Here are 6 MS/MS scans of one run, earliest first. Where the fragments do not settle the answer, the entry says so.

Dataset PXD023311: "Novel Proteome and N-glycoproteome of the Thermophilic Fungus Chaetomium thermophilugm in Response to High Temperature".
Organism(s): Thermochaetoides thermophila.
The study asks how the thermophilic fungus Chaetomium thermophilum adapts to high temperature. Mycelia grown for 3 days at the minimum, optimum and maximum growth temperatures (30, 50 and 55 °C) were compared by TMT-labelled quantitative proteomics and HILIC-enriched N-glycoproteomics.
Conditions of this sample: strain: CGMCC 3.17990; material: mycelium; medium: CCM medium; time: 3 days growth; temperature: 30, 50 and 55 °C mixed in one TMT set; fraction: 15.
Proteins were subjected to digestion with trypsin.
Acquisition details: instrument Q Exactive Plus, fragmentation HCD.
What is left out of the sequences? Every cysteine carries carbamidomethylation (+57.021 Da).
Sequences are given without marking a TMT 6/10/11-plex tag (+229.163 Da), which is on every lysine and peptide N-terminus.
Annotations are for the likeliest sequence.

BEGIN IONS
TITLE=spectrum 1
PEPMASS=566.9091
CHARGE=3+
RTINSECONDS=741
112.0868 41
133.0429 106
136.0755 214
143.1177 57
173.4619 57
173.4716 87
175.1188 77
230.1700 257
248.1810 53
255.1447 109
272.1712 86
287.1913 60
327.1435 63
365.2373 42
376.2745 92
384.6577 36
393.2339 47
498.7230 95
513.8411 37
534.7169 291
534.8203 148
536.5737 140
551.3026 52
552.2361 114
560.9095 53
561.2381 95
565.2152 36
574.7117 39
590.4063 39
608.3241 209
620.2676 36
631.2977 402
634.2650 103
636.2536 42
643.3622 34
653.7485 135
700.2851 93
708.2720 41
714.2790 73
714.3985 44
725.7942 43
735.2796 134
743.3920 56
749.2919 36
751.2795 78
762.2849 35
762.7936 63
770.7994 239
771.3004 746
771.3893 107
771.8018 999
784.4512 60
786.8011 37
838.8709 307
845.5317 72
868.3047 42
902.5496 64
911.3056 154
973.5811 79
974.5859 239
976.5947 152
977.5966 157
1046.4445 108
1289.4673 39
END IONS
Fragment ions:
ion	m/z
y1 +R	175.12
y2 +P	272.17
y5 +AQC	631.30
y6^2 +D(+21.98)	384.66
y9^2 +GYC	574.71
y11^2 +GT	653.75
b1 +Y	393.23
b3 +GT	551.30
b4 +G	608.32
b5 +Y	771.39
y2-17	255.14
y6-17	751.28
y7-17	911.31
y11-17	1289.47
a1	365.24
a5	743.39
precursor-18^3	560.91
precursor-17^3	561.24
immonium R-17	112.09
immonium C(cam)	133.04
immonium Y	136.08
cleaved tag	230.17
Peptide: YGTGYCDAQCPR, carrying a sodium ion in place of a proton (+21.982 Da) at an undetermined site - 90%

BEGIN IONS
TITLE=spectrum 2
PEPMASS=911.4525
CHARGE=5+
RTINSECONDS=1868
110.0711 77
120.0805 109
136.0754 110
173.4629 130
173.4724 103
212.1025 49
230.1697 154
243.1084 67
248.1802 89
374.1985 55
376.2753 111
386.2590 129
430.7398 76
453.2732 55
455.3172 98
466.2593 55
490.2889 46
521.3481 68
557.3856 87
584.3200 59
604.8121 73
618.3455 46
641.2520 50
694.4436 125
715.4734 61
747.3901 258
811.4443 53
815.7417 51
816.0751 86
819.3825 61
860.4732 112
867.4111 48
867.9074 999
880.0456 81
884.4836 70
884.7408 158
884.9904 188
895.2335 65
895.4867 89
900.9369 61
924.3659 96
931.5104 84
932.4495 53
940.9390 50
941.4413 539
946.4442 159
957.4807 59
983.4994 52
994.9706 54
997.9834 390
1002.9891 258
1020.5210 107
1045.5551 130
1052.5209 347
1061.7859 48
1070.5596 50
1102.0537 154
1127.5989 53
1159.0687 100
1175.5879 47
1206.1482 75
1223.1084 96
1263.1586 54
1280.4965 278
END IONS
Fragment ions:
ion	m/z
y7	924.37
y11	1280.50
y12^2 +K	819.38
y13^2 +P	867.91
y14^2 +F	941.44
y15^2 +L	997.98
b2 +M(+15.99)I	490.29
b3 +Q	618.35
b4 +E	747.39
b5 +L	860.47
b6 +A	931.51
b7 +N	1045.56
b14^2	946.44
b15^2 +I	1002.99
b16^2 +V	1052.52
b17^2 +V	1102.05
b18^2 +N	1159.07
b19^2 +Q	1223.11
NQ internal	243.11
PK internal	455.32
LFPK internal	715.47
PKPGSD internal	811.44
immonium H	110.07
immonium F	120.08
immonium Y	136.08
cleaved tag	230.17
Peptide: M(+15.99)IQELANYGIDTHCIVVNQLLFPKPGSDCEQCTAR isolated at M+1 - 90%

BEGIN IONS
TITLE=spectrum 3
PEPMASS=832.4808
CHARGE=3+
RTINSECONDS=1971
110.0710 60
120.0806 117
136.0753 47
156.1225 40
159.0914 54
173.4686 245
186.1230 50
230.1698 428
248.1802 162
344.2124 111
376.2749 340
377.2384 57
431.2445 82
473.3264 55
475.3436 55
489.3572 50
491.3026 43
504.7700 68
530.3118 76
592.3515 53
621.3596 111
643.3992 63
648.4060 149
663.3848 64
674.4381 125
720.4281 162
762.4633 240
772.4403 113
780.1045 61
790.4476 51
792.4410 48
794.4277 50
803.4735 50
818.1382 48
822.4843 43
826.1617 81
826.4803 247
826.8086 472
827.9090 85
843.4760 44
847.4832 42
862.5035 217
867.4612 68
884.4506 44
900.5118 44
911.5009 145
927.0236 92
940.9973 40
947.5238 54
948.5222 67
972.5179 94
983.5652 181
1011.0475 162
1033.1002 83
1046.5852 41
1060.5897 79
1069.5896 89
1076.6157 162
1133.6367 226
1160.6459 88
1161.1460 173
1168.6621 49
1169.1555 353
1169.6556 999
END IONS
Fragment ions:
ion	m/z
y1 +K	376.27
y2 +V	475.34
y4 +AQ	674.44
y9^2	762.46
y11^2 +AE	862.50
y12^2 +E	927.02
y13^2 +L	983.57
y14^2 +V	1033.10
y15^2 +S	1076.62
b1 +N	344.21
b2 +S	431.24
b3 +V	530.31
b4 +L	643.40
b5 +E	772.44
b6 +A	843.48
b7 +E	972.52
b12^2	911.50
b14^2 +AQ	1011.05
b15^2 +V	1060.59
precursor-18^3	826.48
precursor-17^3	826.81
cleaved tag	230.17
Peptide: NSVLEAEVEKLEAQVK + a sodium ion in place of a proton (+21.982 Da) (site open) - 90%

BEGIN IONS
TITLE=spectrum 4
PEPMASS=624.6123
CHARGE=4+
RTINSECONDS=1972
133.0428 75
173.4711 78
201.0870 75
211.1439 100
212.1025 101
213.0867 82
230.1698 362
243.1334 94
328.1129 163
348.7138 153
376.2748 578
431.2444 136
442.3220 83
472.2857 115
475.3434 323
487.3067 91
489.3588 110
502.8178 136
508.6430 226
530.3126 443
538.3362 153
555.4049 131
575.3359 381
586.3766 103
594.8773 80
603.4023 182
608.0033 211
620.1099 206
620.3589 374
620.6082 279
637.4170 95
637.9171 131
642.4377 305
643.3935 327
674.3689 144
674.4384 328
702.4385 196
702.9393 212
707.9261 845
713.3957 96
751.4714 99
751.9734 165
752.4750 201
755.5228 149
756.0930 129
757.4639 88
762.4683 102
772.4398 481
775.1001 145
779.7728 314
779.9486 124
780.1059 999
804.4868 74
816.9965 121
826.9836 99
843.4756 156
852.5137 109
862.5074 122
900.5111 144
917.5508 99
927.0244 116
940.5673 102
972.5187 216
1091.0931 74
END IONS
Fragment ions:
ion	m/z
y1 +K	376.27
y2 +V	475.34
y3 +Q	603.40
y4 +A	674.44
y7^2 +KLE	637.42
y9^2 +VE(+21.98)	762.47
y9^3	508.64
y10^2 +E	826.98
y11^2 +A	862.51
y11^3	575.34
y12^2 +E	927.02
b2 +NS	431.24
b3 +V	530.31
b4 +L	643.39
b5 +E	772.44
b6 +A	843.48
b7 +E	972.52
y3-17	586.38
precursor-18^4	620.11
precursor-17^4	620.36
cleaved tag	230.17
precursor-17^4+i	620.61
y7^2+i	637.92
Peptide: NSVLEAEVEKLEAQVK plus a sodium ion in place of a proton (+21.982 Da), site not determined - 90%

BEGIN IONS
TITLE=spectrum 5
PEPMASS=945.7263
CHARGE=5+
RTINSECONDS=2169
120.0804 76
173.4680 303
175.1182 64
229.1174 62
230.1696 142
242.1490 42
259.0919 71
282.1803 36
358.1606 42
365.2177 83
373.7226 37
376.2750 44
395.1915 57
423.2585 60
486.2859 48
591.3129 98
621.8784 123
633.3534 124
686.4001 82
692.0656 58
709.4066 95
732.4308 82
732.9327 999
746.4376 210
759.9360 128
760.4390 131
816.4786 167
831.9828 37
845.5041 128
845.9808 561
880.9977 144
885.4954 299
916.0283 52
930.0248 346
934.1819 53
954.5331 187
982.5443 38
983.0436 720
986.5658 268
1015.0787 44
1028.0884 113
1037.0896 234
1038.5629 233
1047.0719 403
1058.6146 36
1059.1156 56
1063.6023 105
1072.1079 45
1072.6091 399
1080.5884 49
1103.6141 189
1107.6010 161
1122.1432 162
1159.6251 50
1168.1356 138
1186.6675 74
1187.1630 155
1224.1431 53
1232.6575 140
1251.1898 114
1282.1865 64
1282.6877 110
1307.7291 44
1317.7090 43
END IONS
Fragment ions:
ion	m/z
y1 +R	175.12
y8	885.50
y9^2 +K	621.88
y10^2 +E	686.40
y11^2 +F	759.94
y12^2 +L	816.48
y13^2 +E	881.00
y14^2 +F	954.53
y15^2 +G	983.04
y16^2 +Q	1047.07
y17^2 +L	1103.61
y18^2 +E	1168.14
y19^2 +E	1232.66
y20^2 +V	1282.19
y21^2 +A	1317.71
b3 +GQA	486.29
b4 +F	633.35
b5 +I	746.44
b6 +V	845.50
b8 +FD	1107.60
b9^2 +K	732.93
b11^2 +PE	845.98
y16-17^2	1038.56
y18-17^2	1159.63
y19-17^2	1224.14
VE internal	229.12
LQ internal	242.15
EE internal	259.09
VEE internal	358.16
immonium F	120.08
cleaved tag	230.17
y11^2+i	760.44
y20^2+i	1282.69
Peptide: GQAFIVFDKPEP(+15.99)ALTAVEELQGFELFEKPMQVALAR isolated at M+2 - 60%; else GQAFIVFDKPEPALTAVEELQGFELFEKPM(+15.99)QVALAR isolated at M+2 - 35%

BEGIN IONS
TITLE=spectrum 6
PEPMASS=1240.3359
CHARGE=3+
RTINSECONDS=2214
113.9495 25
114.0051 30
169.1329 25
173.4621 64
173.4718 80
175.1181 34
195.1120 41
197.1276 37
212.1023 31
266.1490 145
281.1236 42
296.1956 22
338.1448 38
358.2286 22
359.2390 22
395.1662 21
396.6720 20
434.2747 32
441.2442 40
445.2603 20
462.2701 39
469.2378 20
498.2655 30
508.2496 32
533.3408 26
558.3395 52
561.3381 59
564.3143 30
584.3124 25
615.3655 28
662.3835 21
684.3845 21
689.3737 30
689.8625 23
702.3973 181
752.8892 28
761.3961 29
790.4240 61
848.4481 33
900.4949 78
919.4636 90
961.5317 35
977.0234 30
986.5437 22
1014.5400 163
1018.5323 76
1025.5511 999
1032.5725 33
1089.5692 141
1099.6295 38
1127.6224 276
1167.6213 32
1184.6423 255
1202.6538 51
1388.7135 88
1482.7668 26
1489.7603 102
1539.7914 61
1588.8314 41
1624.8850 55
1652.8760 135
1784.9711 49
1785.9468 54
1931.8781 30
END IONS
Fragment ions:
ion	m/z
y1 +R	175.12
y3 +AL	359.24
y6 +MAQ	689.37
y7 +T	790.42
y8 +E	919.46
y9 +V	1018.53
y10 +A	1089.57
y11 +I	1202.65
y13 +GE	1388.71
y14 +T	1489.76
y15 +V	1588.83
y19^2	977.02
b1 +Q	358.23
b2 +S	445.26
b3 +L	558.34
b4 +G	615.37
b5 +S	702.40
b7 +PT	900.49
b8 +N	1014.54
b9 +L	1127.62
b10 +G	1184.64
b14	1482.77
b15 +G	1539.79
b16 +L	1652.88
b5-18	684.38
b10-17	1167.62
a8	986.54
a9	1099.63
a16	1624.89
PV-28 internal	169.13
PV internal	197.13
GPG internal	212.10
PAP internal	266.15
PVV internal	296.20
PGGSGL internal	469.24
Peptide: QSLGSPTNLGPGGSGLP(+15.99)PAPVVTGEIAVETMAQALR isolated at M+1 - 70%; else QSLGSPTNLGPGGSGLPP(+15.99)APVVTGEIAVETMAQALR isolated at M+1 - 10%; else QSLGSPTNLGP(+15.99)GGSGLPPAPVVTGEIAVETMAQALR isolated at M+1 - 5%; else other - 15%